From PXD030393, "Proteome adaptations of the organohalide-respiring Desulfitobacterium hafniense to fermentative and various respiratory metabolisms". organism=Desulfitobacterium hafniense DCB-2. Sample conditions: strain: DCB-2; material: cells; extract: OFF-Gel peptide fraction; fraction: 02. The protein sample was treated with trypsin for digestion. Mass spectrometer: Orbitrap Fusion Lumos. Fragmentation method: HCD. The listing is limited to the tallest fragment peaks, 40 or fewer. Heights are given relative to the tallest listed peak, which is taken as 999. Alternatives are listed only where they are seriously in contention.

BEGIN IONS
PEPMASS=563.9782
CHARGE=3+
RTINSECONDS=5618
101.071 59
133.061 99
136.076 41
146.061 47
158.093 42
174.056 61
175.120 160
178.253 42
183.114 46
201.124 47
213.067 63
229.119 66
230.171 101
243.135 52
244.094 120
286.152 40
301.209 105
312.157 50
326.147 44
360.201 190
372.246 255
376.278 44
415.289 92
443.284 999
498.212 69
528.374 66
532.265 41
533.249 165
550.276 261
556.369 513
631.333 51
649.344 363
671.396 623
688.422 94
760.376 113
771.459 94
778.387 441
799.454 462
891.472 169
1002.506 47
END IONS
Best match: [+229.1629]-AAAIDQLEVW[+3.9949]GQR
Confidence: highly likely
Modified residues: a TMT 6/10/11-plex tag on the N-terminus and oxidation to kynurenine on W10
Chemical formula: C71[13C]4H121N20[15N]O23
Calculated mass: 1688.9049 Da
Precursor error: +4.7 ppm
Backbone bonds with an ion: 11 of 12
Protein match: Signal recognition particle receptor FtsY (ftsY, B8FRM3)
Species: Desulfitobacterium hafniense
Measured neutral mass: 1688.913 Da
Peak annotations:
ion	m/z
y1	175.12
y3	360.20
y4	550.28
y5	649.34
y6	778.39
y7	891.47
b1	301.21
b2	372.25
b3	443.28
b4	556.37
b5	671.40
b6	799.45
y1-NH3	158.09
y2-NH3	286.15
y4-H2O	532.27
y4-NH3	533.25
y6-H2O	760.38
y8-NH3	1002.51
a3	415.29
a4	528.37
a6	771.46
int ID-CO	201.12
int ID	229.12
int LE	243.14
int DQ	244.09
immonium Q	101.07
intact tag	230.17